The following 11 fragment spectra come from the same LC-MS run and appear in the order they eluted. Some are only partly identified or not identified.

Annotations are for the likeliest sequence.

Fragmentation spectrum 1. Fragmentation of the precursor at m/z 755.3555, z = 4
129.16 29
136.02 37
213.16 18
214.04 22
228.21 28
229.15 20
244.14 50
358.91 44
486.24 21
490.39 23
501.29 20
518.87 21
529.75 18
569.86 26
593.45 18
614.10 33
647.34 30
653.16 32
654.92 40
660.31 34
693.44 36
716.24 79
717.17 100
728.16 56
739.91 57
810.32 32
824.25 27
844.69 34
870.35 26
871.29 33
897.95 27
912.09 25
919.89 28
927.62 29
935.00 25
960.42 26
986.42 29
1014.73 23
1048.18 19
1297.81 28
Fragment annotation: 490.39 = y4, 716.24 = y6, 358.91 = y6(2+), 844.69 = y7, 647.34 = y11(2+), 228.21 = b2, 654.92 = b12(2+), 986.42 = b18(2+), 1014.73 = b19(2+), 739.91 = b14-H2O(2+), 919.89 = b17-H2O(2+) or b25(3+)
Ranked matches:
1) VQLGKDNHSSQNSTTQMNGFQPEEVSR 90%
Chemical formula: C123H196N40O47S
Precursor mass error: +1.0 ppm
Share of listed intensity explained: 32%

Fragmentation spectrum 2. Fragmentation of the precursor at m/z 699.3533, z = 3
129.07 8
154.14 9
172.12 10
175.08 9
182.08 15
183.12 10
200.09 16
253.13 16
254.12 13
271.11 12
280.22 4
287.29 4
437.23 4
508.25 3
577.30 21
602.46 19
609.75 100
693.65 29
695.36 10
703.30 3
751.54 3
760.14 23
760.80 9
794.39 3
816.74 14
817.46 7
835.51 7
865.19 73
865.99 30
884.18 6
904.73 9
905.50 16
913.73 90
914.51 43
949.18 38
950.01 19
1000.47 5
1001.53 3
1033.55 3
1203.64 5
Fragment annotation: 175.08 = y1, 1203.64 = y9, 602.46 = y9(2+), 695.36 = y11(2+), 760.14 = y12(2+), 816.74 = y13(2+), 865.19 = y14(2+), 577.30 = y14(3+), 913.73 = y15(2+), 609.75 = y15(3+), 949.18 = y16(2+), 200.09 = b2, 271.11 = b3, 1000.47 = y7-NH3, 182.08 = b2-H2O, 253.13 = b3-H2O, 172.12 = a2, 437.23 = a5, 693.65 = precursor-H2O(3+), 1001.53 = y7-NH3 M+1
Ranked matches:
1) QAAPPIEADSVWEELRER 99%
Chemical formula: C91H142N26O31
Precursor mass error: +2.2 ppm
Share of listed intensity explained: 71%

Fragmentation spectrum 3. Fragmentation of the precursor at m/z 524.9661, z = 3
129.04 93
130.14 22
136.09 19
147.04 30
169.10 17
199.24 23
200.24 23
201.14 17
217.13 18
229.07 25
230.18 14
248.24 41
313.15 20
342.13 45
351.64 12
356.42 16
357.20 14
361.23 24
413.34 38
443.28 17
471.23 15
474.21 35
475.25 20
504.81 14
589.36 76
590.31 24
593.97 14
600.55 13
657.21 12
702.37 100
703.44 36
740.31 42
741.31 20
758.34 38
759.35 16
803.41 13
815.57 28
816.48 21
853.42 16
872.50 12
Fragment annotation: 147.04 = y1, 248.24 = y2, 361.23 = y3, 474.21 = y4, 589.36 = y5, 702.37 = y6, 815.57 = y7, 200.24 = b2, 471.23 = b5, 657.21 = b7, 758.34 = b8, 853.42 = b9-H2O, 229.07 = a3, 443.28 = a5, 129.04 = b3(2+) or y1-H2O, 590.31 = y5 M+1, 703.44 = y6 M+1, 759.35 = b8 M+1
Ranked matches:
1) AKGVDEGTIIDILTK 99%
Chemical formula: C69H121N17O24
Precursor mass error: -0.4 ppm
Share of listed intensity explained: 60%

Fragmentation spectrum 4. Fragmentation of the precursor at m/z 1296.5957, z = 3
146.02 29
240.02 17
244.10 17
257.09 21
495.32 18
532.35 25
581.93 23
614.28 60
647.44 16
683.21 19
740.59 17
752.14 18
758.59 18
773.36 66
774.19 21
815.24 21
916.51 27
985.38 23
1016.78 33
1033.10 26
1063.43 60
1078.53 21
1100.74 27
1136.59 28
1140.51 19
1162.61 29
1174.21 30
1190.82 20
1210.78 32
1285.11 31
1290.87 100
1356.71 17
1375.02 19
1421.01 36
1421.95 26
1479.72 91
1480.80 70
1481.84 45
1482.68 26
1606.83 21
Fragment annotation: 614.28 = y5, 815.24 = y7, 916.51 = y8, 1063.43 = y9, 532.35 = y9(2+), 1162.61 = y10, 581.93 = y10(2+), 1421.01 = y25(2+), 257.09 = b2, 683.21 = y6-H2O, 240.02 = b2-NH3, 244.10 = y2-H2O or y4(2+), 1290.87 = precursor-H2O(3+)
Ranked matches:
1) QQSGTETDTVTFEASQQQQNFGEALVFTNSQHSSR 60%
2) none of these 40%

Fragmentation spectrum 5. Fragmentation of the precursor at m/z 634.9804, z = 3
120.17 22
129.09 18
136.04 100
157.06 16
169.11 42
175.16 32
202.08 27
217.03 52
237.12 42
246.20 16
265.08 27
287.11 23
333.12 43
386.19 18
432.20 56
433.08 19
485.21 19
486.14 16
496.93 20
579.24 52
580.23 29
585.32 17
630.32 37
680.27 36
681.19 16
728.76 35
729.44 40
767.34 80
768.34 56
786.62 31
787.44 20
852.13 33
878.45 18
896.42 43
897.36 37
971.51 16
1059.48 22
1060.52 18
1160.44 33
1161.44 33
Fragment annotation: 175.16 = y1, 246.20 = y2, 333.12 = y3, 432.20 = y4, 579.24 = y5, 680.27 = y6, 767.34 = y7, 896.42 = y8, 1059.48 = y9, 1160.44 = y10, 630.32 = b6, 157.06 = y1-H2O, 217.03 = a2, 120.17 = imm F, 136.04 = imm Y, 433.08 = y4 M+1, 681.19 = y6 M+1, 1060.52 = y9 M+1
Ranked matches:
1) LMDGNVITYESTFVSAR 99%
Chemical formula: C83H131N21O28S
Precursor mass error: +0.0 ppm
Share of listed intensity explained: 53%

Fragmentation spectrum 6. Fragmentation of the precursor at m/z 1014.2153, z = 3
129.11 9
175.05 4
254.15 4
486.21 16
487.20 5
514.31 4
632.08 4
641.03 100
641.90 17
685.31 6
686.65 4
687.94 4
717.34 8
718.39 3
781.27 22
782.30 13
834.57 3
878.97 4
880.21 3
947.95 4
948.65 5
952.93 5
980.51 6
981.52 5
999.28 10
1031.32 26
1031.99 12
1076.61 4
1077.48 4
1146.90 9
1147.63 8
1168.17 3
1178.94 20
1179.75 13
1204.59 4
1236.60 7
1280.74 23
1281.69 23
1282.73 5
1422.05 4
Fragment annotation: 175.05 = y1, 514.31 = y4, 1280.74 = y11, 641.03 = y11(2+), 1031.32 = y18(2+), 687.94 = y18(3+), 1178.94 = y21(2+), 1236.60 = y22(2+), 947.95 = y26(3+), 685.31 = b7, 980.51 = b10, 981.52 = b10 M+1, 1281.69 = y11 M+1
Ranked matches:
1) AKPSSVDPVVPPIPM[+15.9949]NDPPPGFRDILLR 90%
Chemical formula: C138H222N36O39S
Precursor mass error: +0.8 ppm
Share of listed intensity explained: 54%

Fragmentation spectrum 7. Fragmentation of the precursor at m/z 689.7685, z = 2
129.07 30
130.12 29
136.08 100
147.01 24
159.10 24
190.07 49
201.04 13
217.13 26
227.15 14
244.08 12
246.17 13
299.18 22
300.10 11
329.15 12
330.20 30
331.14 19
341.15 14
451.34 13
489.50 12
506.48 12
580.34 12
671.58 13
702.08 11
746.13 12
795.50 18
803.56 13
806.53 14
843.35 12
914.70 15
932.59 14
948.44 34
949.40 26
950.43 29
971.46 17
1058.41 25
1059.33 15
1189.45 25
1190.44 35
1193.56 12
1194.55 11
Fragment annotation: 451.34 = y3, 580.34 = y4, 971.46 = y7, 1058.41 = y8, 1189.45 = y9, 190.07 = b1, 1059.33 = y8 M+1
Ranked matches:
1) [+42.0106]-M[+15.9949]MSEFDEFER 90%
Chemical formula: C58H83N13O22S2
Precursor mass error: +0.5 ppm
Share of listed intensity explained: 18%

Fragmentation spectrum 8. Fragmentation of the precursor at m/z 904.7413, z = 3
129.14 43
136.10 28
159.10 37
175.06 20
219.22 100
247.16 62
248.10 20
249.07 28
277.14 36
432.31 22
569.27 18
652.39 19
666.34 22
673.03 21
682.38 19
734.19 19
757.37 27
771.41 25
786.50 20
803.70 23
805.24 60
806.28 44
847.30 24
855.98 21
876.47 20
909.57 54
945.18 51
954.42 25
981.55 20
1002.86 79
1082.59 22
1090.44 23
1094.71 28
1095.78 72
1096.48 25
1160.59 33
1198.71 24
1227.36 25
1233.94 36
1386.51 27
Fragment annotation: 175.06 = y1, 432.31 = y3, 805.24 = y6, 1082.59 = y8, 909.57 = y15(2+), 945.18 = y16(2+), 1095.78 = y18(2+), 1233.94 = y20(2+), 855.98 = y21(3+), 247.16 = b2, 219.22 = a2, 954.42 = b16(2+) or a8, 1002.86 = b17(2+) or y17(2+), 136.10 = imm Y, 159.10 = imm W
Ranked matches:
1) FVFEWDASEDTSTDYNPLYKER 90%
Chemical formula: C123H170N28O42
Precursor mass error: -0.2 ppm
Share of listed intensity explained: 52%

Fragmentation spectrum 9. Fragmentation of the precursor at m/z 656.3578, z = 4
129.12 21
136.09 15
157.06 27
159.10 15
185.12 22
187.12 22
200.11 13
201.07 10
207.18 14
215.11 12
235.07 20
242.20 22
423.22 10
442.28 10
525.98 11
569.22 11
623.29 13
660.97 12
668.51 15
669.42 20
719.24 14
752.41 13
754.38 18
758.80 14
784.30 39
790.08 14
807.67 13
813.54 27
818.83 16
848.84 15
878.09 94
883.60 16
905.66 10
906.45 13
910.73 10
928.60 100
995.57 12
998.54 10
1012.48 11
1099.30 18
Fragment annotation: 754.38 = y7, 995.57 = y9, 784.30 = y14(2+), 848.84 = y15(2+), 905.66 = y16(2+), 998.54 = y17(2+), 1099.30 = y19(2+), 185.12 = b2, 129.12 = y1-H2O, 157.06 = a2, 813.54 = b7 or y21(3+), 159.10 = imm W
Ranked matches:
1) AILQSNWNEMVDLILKPRPGAEK 90%
Chemical formula: C117H192N32O34S
Precursor mass error: +0.8 ppm
Share of listed intensity explained: 30%

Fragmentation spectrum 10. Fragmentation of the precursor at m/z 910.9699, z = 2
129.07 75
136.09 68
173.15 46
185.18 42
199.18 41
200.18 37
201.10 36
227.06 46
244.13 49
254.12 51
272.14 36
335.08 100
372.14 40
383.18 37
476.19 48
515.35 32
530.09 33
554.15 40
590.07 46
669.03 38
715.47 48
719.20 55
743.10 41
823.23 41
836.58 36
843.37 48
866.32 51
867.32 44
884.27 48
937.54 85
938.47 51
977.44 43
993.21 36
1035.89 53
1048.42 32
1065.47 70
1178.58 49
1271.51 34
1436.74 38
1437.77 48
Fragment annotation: 476.19 = y4, 719.20 = y6, 866.32 = y7, 937.54 = y8, 1065.47 = y9, 1178.58 = y10, 1436.74 = y12, 185.18 = b2, 272.14 = b3, 884.27 = b8, 129.07 = y1-H2O, 254.12 = b3-H2O, 244.13 = a3, 590.07 = y5 or y10(2+), 938.47 = y8 M+1
Ranked matches:
1) IASIEEIQAFENELSK 99%
Chemical formula: C80H129N19O29
Precursor mass error: +2.7 ppm
Share of listed intensity explained: 42%

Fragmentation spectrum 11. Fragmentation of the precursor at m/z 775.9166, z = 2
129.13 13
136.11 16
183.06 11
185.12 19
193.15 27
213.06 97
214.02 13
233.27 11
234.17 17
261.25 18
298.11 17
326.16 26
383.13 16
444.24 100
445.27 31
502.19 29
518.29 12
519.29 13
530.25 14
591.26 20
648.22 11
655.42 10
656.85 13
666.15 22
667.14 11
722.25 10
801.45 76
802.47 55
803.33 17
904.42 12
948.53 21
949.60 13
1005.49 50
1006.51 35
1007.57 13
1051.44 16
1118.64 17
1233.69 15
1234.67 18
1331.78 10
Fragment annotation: 234.17 = y2, 444.24 = y4, 591.26 = y5, 801.45 = y7, 948.53 = y8, 1005.49 = y9, 1118.64 = y10, 1233.69 = y11, 666.15 = y12(2+), 129.13 = y1-H2O, 656.85 = y12-H2O(2+), 193.15 = a2, 518.29 = a5, 136.11 = imm Y, 445.27 = y4 M+1, 949.60 = y8 M+1, 1006.51 = y9 M+1
Ranked matches:
1) GYPDIGFPLFPLSK 99%
Chemical formula: C77H111N15O19
Precursor mass error: +0.4 ppm
Share of listed intensity explained: 52%

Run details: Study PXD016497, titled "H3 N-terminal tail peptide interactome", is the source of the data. organism=Xenopus laevis. Conditions of this sample: material: egg extract; extract: biotinylated H3.3 N-terminal tail peptide pull-down, streptavidin beads. The protease used was trypsin. The spectra come from Orbitrap Fusion, and fragmentation was by HCD. The fragment scans are low resolution (about ±0.5 m/z).